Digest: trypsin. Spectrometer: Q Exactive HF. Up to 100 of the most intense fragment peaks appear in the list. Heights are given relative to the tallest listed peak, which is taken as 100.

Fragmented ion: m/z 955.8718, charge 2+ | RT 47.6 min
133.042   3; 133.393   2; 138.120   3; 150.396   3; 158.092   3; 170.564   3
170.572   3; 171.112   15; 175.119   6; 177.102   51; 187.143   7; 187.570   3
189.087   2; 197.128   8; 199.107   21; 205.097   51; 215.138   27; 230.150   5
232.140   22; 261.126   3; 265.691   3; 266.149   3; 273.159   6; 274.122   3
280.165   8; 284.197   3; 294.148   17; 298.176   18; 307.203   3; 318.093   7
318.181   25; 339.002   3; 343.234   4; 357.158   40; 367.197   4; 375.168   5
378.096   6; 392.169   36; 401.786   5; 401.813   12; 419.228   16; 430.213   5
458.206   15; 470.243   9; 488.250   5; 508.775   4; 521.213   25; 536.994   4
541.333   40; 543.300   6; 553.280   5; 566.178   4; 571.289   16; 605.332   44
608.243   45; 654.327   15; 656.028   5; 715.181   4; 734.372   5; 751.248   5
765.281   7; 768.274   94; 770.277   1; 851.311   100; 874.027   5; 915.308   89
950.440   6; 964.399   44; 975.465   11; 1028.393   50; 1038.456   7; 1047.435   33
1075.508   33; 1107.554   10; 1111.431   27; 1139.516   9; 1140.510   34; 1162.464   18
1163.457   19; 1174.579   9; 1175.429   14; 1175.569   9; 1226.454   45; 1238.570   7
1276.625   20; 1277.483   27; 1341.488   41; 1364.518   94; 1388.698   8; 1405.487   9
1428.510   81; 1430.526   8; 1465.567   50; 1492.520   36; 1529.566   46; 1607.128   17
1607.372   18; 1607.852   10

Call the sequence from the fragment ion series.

The neutral mass is 1909.729 Da for the 2+ precursor at m/z 955.8718.

y series read C-terminus first; origin at water plus a proton (19.018):
y1 175.119: +156.101 = R
y2 232.140: +57.021 = G
y3 392.169: +160.029 = C(+57.02)
y4 521.213: +129.044 = E
y5 608.243: +87.030 = S
y6 768.274: +160.031 = C(+57.02)
y7 915.308: +147.034 = M(+15.99)
y8 1028.393: +113.085 = L/I
y9 1175.429: +147.036 = M(+15.99)
y11 1405.487: +230.058 = perhaps D + D
y12 1492.520: +87.033 = S
Delta (MH+ - last y): 418.22 = a gap, not read here

b series read N-terminus first; origin at a proton (1.007):
b2 205.097: +204.090 = possibly F + G
b3 318.181: +113.084 = L/I
b4 419.228: +101.047 = T

Together the steps give {204.090}LTS{230.058}M[Oxidation]LM[Oxidation]C[Carbamidomethyl]SEC[Carbamidomethyl]GR, with each open stretch written as its mass. Any L could be I.

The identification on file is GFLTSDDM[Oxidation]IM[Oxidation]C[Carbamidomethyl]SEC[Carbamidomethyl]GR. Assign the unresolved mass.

GF weighs 204.090, for the gap of 204.090.
DD weighs 230.054, for the gap of 230.058.
Peptide mass: 1909.731 Da (calculated).

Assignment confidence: high
Ions assigned: 133.042 immonium C(cam), 158.092 y1-NH3, 175.119 y1, 177.102 a2, 205.097 b2, 232.140 y2, 318.093 int. SDD, 318.181 b3, 378.096 int. DDM[Oxidation], 392.169 y3, 419.228 b4, 488.250 b5-H2O, 521.213 y4, 608.243 y5, 751.248 y6-NH3, 768.274 y6, 851.311 y7-CH4SO, 915.308 y7, 964.399 y8-CH4SO, 1028.393 y8, 1111.431 y9-CH4SO, 1175.429 y9, 1226.454 y10-CH4SO, 1341.488 y11-CH4SO, 1405.487 y11, 1428.510 y12-CH4SO, 1492.520 y12, 1529.566 y13-CH4SO
Looks chimeric with: TPVC[Carbamidomethyl]LTVTGC[Carbamidomethyl]SEPTIM[Oxidation]K (2+), giving 199.107 b2, 294.148 y2, 298.176 b3, 458.206 b4, 571.289 b5, 605.332 y5, 734.372 y6, 1038.456 y9, 1238.570 y11